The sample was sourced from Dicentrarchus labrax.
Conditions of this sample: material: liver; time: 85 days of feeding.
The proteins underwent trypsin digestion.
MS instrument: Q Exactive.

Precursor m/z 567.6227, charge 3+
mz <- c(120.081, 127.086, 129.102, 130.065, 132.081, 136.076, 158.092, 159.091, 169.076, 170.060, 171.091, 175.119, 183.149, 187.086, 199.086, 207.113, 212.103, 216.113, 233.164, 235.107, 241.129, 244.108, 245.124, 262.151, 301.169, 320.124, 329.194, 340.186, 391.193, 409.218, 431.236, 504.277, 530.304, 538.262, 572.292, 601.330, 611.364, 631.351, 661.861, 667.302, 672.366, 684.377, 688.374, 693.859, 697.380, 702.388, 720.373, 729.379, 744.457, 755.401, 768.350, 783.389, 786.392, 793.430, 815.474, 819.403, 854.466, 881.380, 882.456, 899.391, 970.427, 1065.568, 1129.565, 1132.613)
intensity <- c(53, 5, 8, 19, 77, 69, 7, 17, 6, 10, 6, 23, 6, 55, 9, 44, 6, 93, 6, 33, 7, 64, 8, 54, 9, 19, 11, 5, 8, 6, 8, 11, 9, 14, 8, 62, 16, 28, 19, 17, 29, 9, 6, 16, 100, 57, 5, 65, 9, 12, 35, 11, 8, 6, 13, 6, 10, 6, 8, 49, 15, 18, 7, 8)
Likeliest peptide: GWATRPNVM[+15.9949]APLESR, almost certain, 99%
Modified residues: oxidation on M9
Chemical formula: C73H117N23O22S
Monoisotopic mass: 1699.8464 Da
Bonds covered: 11 of 14
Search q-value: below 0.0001
Neutral mass: 1699.846 Da
Stretches of unproven order: G1-W2, T4-R5, P6-N7
Peak identities: 175.119 is y1+; 262.151 is y2+; 391.193 is y3+; 504.277 is y4+; 601.330 is y5+; 301.169 is y5++; 672.366 is y6+; 819.403 is y7+; 1129.565 is y10+; 693.859 is y12++; 729.379 is y13++; 244.108 is b2+; 572.292 is b5+; 783.389 is b7+; 882.456 is b8+; 158.092 is y1-NH3+; 245.124 is y2-NH3+; 755.401 is y7-CH4SO+; 1065.568 is y10-CH4SO+; 661.861 is y12-CH4SO++; 697.380 is y13-CH4SO++; 720.373 is y13-H2O++; 216.113 is a2+; 854.466 is a8+; 329.194 is int ATR; 340.186 is int PLE; 159.091 is imm W
Probable co-eluting peptide: GDFIATVQQR/2 at m/z 567.80, with 320.124 is b3+; 431.236 is y3+; 530.304 is y4+; 631.351 is y5+; 702.388 is y6+; 815.474 is y7+